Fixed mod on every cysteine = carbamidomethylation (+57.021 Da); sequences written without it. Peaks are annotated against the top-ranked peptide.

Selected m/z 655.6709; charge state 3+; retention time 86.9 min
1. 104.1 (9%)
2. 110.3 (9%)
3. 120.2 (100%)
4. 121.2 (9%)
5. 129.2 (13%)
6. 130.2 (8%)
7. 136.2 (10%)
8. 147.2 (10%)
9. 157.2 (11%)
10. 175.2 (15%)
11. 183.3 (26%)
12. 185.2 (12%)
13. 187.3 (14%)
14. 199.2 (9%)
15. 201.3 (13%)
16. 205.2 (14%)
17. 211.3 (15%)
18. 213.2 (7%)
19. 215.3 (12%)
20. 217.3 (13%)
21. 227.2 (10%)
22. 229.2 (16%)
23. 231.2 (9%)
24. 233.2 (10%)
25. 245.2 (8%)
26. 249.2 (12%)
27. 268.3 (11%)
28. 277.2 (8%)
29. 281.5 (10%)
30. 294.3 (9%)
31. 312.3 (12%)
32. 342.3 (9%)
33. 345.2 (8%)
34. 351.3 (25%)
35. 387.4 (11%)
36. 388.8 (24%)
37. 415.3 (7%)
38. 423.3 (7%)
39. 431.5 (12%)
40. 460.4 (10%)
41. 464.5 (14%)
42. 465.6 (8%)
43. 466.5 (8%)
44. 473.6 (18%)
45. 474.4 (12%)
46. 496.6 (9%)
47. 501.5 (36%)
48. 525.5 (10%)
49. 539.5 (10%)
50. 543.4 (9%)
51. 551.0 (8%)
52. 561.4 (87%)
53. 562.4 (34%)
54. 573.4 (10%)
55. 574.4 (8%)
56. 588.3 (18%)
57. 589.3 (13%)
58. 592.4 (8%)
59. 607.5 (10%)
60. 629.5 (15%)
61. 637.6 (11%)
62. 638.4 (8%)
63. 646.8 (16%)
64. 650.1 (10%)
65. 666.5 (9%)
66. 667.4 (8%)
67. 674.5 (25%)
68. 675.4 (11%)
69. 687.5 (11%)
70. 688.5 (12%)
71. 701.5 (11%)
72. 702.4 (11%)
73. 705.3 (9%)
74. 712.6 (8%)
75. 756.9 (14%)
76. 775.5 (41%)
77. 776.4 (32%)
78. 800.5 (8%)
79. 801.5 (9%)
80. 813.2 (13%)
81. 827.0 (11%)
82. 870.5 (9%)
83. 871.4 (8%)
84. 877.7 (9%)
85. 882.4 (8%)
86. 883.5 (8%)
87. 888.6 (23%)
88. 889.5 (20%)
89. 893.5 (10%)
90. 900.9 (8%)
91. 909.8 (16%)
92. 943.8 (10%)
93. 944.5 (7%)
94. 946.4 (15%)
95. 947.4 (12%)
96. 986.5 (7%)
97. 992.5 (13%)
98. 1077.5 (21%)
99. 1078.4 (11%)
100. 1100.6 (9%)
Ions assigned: y1 147.2; y2 294.3; y3 351.3; y5 561.4; y6 674.5; y7 775.5; y8 888.6; b2 205.2; b4 423.3; b9 946.4; b10 1077.5; y1-H2O 129.2; y2-NH3 277.2; y5-H2O 543.4; y9-H2O++ 501.5; y13-H2O++ 712.6; immonium M 104.1; immonium F 120.2; y5 M+1 562.4; y6 M+1 675.4; b10 M+1 1078.4
Proposed sequence: FGAM[+15.9949]THDLGMLTLPIGFK
Confidence: 99%
Modified residues: oxidation on M4
Precursor mass error: +0.5 ppm
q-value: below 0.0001
Taxon: Salmonella phage

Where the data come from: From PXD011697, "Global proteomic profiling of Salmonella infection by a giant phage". The analysed material came from Salmonella phage SPN3US. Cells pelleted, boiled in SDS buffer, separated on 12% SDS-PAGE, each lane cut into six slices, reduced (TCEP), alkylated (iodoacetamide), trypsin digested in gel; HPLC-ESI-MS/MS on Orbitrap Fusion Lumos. Recorded for this sample: material: cells; medium: M9CA medium with glucose. Proteins were digested with trypsin. Which instrument? Orbitrap Fusion Lumos. The fragment scans are low resolution (about ±0.5 m/z).